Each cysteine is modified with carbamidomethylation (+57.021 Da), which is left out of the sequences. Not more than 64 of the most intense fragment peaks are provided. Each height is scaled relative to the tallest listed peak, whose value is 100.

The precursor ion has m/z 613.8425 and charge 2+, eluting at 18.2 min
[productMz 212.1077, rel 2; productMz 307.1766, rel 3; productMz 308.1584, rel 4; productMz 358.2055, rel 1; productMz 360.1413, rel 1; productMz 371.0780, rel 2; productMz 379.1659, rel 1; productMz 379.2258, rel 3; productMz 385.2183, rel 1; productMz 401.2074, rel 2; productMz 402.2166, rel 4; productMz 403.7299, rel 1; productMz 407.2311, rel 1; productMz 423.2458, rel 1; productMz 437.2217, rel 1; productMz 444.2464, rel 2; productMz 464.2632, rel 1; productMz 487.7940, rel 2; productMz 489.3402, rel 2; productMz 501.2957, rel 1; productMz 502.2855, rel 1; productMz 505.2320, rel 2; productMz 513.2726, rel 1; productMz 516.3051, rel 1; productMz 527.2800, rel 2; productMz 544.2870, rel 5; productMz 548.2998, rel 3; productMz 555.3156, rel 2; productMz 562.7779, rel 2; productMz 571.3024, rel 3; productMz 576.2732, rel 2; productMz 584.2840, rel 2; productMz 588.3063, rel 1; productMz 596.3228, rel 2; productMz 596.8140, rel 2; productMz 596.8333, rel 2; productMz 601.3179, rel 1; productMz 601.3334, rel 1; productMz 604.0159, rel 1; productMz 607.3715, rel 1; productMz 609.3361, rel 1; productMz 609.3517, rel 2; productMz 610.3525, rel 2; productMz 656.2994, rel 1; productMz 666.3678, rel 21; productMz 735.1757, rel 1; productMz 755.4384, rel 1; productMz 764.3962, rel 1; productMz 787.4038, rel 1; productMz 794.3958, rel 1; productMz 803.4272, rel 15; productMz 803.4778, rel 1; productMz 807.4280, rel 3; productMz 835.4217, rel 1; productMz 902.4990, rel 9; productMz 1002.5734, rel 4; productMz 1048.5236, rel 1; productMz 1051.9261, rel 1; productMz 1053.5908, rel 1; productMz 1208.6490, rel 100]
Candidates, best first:
1. QPVVHGPHLSR (0.90)
Formula: C54H87N19O14
Taxon: Caulobacter vibrioides
Order not shown by the fragments: Q1-V3, P7-R11
Interpreted peaks:
[productMz 212.1077, rel 2, annotation ?; productMz 307.1766, rel 3, annotation b3-18; productMz 308.1584, rel 4, annotation b3-17; productMz 358.2055, rel 1, annotation y3-17; productMz 360.1413, rel 1, annotation ?; productMz 371.0780, rel 2, annotation ?; productMz 379.1659, rel 1, annotation ?; productMz 379.2258, rel 3, annotation ?; productMz 385.2183, rel 1, annotation ?; productMz 401.2074, rel 2, annotation ?; productMz 402.2166, rel 4, annotation y7^2+; productMz 403.7299, rel 1, annotation ?; productMz 407.2311, rel 1, annotation b4-17; productMz 423.2458, rel 1, annotation ?; productMz 437.2217, rel 1, annotation ?; productMz 444.2464, rel 2, annotation ?; productMz 464.2632, rel 1, annotation ?; productMz 487.7940, rel 2, annotation ?; productMz 489.3402, rel 2, annotation ?; productMz 501.2957, rel 1, annotation ?; productMz 502.2855, rel 1, annotation ?; productMz 505.2320, rel 2, annotation ?; productMz 513.2726, rel 1, annotation ?; productMz 516.3051, rel 1, annotation ?; productMz 527.2800, rel 2, annotation ?; productMz 544.2870, rel 5, annotation b5-17; productMz 548.2998, rel 3, annotation ?; productMz 555.3156, rel 2, annotation ?; productMz 562.7779, rel 2, annotation ?; productMz 571.3024, rel 3, annotation ?; productMz 576.2732, rel 2, annotation ?; productMz 584.2840, rel 2, annotation ?; productMz 588.3063, rel 1, annotation ?; productMz 596.3228, rel 2, annotation ?; productMz 596.8140, rel 2, annotation ?; productMz 596.8333, rel 2, annotation ?; productMz 601.3179, rel 1, annotation ?; productMz 601.3334, rel 1, annotation ?; productMz 604.0159, rel 1, annotation ?; productMz 607.3715, rel 1, annotation ?; productMz 609.3361, rel 1, annotation ?; productMz 609.3517, rel 2, annotation y5; productMz 610.3525, rel 2, annotation ?; productMz 656.2994, rel 1, annotation ?; productMz 666.3678, rel 21, annotation y6; productMz 735.1757, rel 1, annotation ?; productMz 755.4384, rel 1, annotation ?; productMz 764.3962, rel 1, annotation ?; productMz 787.4038, rel 1, annotation ?; productMz 794.3958, rel 1, annotation ?; productMz 803.4272, rel 15, annotation y7; productMz 803.4778, rel 1, annotation ?; productMz 807.4280, rel 3, annotation ?; productMz 835.4217, rel 1, annotation b8-17; productMz 902.4990, rel 9, annotation y8; productMz 1002.5734, rel 4, annotation ?; productMz 1048.5236, rel 1, annotation ?; productMz 1051.9261, rel 1, annotation ?; productMz 1053.5908, rel 1, annotation ?; productMz 1208.6490, rel 100, annotation ?]

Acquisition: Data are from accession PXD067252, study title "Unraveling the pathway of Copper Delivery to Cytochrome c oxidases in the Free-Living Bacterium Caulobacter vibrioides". Origin (species): Caulobacter vibrioides NA1000. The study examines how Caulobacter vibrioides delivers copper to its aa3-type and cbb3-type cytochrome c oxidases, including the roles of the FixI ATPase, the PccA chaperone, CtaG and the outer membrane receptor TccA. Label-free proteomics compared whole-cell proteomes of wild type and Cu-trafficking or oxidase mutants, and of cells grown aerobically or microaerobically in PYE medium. Experimental condition: strain: NA1000; material: whole cells. Digestion enzyme: trypsin. For these measurements the instrument was timsTOF Pro.